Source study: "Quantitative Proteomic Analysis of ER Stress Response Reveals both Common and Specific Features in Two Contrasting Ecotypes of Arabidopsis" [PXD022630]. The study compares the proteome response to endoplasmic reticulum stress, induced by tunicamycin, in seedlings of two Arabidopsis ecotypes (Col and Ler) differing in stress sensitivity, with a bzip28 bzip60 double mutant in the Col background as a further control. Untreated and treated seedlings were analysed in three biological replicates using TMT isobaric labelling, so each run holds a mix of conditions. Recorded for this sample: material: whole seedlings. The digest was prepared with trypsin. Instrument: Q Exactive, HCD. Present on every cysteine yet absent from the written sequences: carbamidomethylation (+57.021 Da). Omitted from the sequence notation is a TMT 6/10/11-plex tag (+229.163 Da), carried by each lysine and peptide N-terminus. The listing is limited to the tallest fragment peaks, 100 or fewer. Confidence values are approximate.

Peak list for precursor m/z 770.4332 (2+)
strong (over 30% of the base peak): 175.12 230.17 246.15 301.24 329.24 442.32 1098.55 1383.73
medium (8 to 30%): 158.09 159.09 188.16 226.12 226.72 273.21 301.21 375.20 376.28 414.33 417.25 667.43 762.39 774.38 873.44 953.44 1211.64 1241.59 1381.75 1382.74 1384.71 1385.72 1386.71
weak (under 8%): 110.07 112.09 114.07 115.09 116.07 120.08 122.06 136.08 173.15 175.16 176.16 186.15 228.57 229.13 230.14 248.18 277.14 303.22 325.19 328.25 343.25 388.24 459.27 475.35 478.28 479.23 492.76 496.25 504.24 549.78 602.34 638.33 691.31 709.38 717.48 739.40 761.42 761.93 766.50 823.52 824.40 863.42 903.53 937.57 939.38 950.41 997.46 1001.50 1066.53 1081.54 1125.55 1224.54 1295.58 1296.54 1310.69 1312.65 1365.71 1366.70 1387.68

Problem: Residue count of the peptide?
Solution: It has 12 residues.

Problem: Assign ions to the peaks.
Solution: 175.12 [y1 +R], 246.15 [y2 +A], 375.20 [y3 +E], 504.24 [y4 +E], 774.38 [y7 +GNV], 873.44 [y8 +V], 1001.50 [y9 +Q], 1098.55 [y10 +P], 549.78 [y10^2], 1211.64 [y11 +I], 329.24 [b1 +V], 442.32 [b2 +I], 667.43 [b4 +PQ], 766.50 [b5 +V], 823.52 [b6 +G], 937.57 [b7 +N], 158.09 [y1-17], 229.13 [y2-17], 1081.54 [y10-17], 301.24 [a1], 414.33 [a2], 761.42 [p-18^2], 761.93 [p-17^2], 226.12 [internal PQ], 325.19 [internal PQV], 496.25 [internal PQVGN], 112.09 [Imm-R-17], 230.17 [cleaved tag]

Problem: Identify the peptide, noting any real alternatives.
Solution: VIPQVGNVEEAR - confident

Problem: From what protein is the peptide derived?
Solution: Uncharacterized protein (At5g64250, A0A654GDX4), residues 111 to 122 (not unique: other genes encoding it, 4).

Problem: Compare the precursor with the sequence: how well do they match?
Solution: Referenced to the computed m/z of 770.4382, the error is -6.6 ppm.